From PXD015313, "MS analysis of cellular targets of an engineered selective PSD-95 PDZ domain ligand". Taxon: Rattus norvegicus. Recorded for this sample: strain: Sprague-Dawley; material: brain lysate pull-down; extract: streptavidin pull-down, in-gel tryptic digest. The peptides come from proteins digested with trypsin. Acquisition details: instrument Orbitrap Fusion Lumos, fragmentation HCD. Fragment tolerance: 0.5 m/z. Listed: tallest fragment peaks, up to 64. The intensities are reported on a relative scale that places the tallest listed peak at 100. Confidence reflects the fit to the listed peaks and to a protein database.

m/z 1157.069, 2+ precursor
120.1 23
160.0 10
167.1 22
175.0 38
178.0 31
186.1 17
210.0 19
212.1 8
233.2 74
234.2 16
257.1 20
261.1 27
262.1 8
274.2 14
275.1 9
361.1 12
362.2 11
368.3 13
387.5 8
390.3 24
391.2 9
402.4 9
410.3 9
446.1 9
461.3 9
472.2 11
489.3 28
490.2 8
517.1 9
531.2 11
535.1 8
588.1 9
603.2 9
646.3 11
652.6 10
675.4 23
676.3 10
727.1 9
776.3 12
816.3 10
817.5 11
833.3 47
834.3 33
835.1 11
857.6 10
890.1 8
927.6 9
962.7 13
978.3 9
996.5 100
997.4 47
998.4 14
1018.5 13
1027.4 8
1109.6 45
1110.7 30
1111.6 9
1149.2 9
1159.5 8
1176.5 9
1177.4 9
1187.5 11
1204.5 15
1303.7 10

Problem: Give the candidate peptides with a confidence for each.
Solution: FIEAGQYNSH[Carbamidomethyl]LYGTSVQSVR
Chance of being right: 90%

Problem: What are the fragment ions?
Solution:
  175.0 y1
  233.2 a2
  257.1 y2-NH3
  261.1 b2
  274.2 y2
  361.1 y3
  390.3 b3
  391.2 b3 isotope
  461.3 b4
  472.2 y4-NH3
  489.3 y4
  646.3 b6
  652.6 y11++
  675.4 y6
  676.3 y6 isotope
  776.3 y7
  833.3 y8
  962.7 y17++
  996.5 y9
  997.4 y9 isotope
  1027.4 y18++
  1109.6 y10
  1110.7 y10 isotope
  1187.5 b10-NH3
  1204.5 b10
  1303.7 y11

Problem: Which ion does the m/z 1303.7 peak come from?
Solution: The ion at m/z 1303.7 is y11, corresponding to the last 11 residues (HLYGTSVQSVR), charge 1+.

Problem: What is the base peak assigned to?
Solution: m/z 996.5 is assigned as y9, that is, the last 9 residues (YGTSVQSVR), charge 1+.

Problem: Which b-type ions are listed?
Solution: b2, b3, b4, b6 and b10.